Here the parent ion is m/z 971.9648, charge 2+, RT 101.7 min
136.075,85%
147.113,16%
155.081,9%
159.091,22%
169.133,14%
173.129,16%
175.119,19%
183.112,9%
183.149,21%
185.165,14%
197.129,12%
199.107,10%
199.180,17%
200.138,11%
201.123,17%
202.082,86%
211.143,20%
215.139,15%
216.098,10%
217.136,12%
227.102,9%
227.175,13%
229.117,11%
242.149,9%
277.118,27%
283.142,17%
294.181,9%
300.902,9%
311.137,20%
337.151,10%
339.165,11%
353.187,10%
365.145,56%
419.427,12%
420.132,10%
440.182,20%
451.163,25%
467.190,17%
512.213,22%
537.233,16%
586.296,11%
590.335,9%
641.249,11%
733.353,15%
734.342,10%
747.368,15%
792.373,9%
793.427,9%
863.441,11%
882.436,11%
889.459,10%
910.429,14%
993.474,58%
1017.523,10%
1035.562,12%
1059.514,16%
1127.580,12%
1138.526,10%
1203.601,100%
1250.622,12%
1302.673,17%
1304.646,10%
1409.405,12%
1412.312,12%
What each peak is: y1 147.11, y2 294.18, y5 733.35, y7 993.47, y9 1203.60, y10 1302.67, b2 202.08, b3 365.15, b4 512.21, b5 641.25, a3 337.15, int(VP-28) 169.13, int(PL-28) 183.15, int(VP) 197.13, int(EV-28) 201.12, int(PL) 211.14, int(EV) 229.12, int(FE) 277.12, int(YF-28) 283.14, int(YF) 311.14, int(YFE) 440.18, int(PYFE) 537.23, int(PLPYFE) 747.37, immonium Y 136.08
What it could be:
1. SNYFEVPLPYFEYFK, 0.99
Elemental formula: C98H127N17O25 | Theoretical neutral mass: 1941.9189 Da | Cleavages seen: 9 of 14 | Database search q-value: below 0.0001 | Organism: Homo sapiens | Measured neutral mass: 1941.915 Da | Order taken from the database: S1-N2, P7-L8, P9-Y10, F11-Y13

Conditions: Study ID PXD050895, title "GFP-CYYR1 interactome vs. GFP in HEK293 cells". Sample source (organism): Homo sapiens. The digesting enzyme was trypsin. Instrument used: Q Exactive HF-X. Fragmentation used: HCD.